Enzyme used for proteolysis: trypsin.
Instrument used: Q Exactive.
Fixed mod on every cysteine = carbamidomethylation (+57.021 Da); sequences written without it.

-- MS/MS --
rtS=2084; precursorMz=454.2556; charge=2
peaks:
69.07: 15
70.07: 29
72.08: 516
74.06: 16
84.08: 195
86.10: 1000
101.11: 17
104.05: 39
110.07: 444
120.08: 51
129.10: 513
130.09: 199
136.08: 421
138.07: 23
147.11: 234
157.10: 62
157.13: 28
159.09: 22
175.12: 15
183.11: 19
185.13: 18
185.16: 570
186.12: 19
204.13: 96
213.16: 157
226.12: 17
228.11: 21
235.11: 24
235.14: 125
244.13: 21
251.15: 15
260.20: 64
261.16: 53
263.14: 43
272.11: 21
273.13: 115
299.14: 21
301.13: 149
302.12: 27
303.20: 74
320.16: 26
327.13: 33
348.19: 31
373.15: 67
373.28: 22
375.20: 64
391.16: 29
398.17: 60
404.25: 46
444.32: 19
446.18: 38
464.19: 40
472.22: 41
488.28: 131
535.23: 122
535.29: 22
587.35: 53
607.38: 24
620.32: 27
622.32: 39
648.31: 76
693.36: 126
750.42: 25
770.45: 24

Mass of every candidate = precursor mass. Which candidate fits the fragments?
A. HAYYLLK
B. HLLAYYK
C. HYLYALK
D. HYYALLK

(D)
b and y ions matched in the spectrum: 6 for A, 3 for B, 6 for C and 10 for D.

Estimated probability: 0.99
Assignments: 84.08 is imm. K-NH3, 86.10 is imm. L/I, 101.11 is imm. K, 110.07 is imm. H, 129.10 is y1-H2O, 130.09 is y1-NH3, 136.08 is imm. Y, 147.11 is y1, 157.13 is int. AL-CO, 185.13 is int. AL, 235.11 is int. YA, 260.20 is y2, 273.13 is a2, 299.14 is int. YY-CO, 301.13 is b2, 327.13 is int. YY, 348.19 is int. YAL, 373.28 is y3, 398.17 is int. YYA, 444.32 is y4, 446.18 is b3-H2O, 464.19 is b3, 535.23 is b4, 607.38 is y5, 620.32 is a5, 648.31 is b5, 770.45 is y6